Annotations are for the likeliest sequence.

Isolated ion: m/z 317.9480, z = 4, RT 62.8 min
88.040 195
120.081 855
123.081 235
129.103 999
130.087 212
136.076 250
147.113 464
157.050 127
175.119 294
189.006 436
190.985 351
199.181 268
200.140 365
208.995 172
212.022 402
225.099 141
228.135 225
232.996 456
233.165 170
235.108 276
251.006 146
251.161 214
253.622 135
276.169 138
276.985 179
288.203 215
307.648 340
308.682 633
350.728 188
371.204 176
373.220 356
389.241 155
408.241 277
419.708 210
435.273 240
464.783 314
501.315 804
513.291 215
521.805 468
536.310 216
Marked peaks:
- 147.113: y1 +K
- 501.315: y4 +PTR
- 251.161: y4^2
- 350.728: y6^2 +AK
- 408.241: y7^2 +D
- 464.783: y8^2 +L
- 521.805: y9^2 +N
- 129.103: y1-H2O
- 130.087: y1-NH3
- 513.291: y9-NH3^2
- 199.181: a2
- 88.040: imm. D
Matches: {"LLNLDAKPTRK": "confident, 99%"}
Modifications: none
Explained intensity: 37%
Bonds covered: 6 of 10
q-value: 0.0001
Protein match: Eukaryotic translation initiation factor 3 subunit A (RPG1, P38249)
Protein positions: 354-364
Measured neutral mass: 1267.763 Da
Order not shown by the fragments: A6-K7, P8-R10

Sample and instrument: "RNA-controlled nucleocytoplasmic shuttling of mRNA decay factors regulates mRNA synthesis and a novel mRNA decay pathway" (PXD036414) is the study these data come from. organism=Saccharomyces cerevisiae. The study asks how nucleocytoplasmic shuttling of the yeast mRNA decay factor Xrn1, imported by the karyopherin Kap120 through two nuclear localization sequences, controls mRNA synthesis and decay. Proteomics runs profile the interactome of FLAG-tagged Xrn1 purified from yeast. Sample conditions: treatment: anti-FLAG pull-down (bait Xrn1-FLAG); extract: SDS-PAGE in-gel tryptic digest. Digestion: trypsin. Fragmentation by HCD; spectra measured on Q Exactive.